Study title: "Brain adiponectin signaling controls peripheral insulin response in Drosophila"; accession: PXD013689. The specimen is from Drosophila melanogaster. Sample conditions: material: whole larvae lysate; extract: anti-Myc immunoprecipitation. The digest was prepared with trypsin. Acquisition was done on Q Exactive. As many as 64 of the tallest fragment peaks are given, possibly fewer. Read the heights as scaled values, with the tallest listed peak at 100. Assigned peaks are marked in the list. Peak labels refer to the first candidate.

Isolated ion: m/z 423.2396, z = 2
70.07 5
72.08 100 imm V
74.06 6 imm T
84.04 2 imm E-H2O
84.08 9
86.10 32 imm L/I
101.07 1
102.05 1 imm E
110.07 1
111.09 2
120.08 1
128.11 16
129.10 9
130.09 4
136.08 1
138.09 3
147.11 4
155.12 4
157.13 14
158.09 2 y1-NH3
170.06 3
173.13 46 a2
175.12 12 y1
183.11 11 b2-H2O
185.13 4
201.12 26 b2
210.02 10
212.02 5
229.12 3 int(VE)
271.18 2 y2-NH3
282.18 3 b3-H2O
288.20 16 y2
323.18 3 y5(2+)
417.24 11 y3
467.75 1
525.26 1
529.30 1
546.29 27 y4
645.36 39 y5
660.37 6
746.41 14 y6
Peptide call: VTVEELR, 0.99
Mods: none
Chemical formula: C36H64N10O13
Precursor mass error: -0.9 ppm
Matched intensity: 77%
Bonds covered: 6 of 6
Taxon: Drosophila melanogaster
Measured neutral mass: 844.465 Da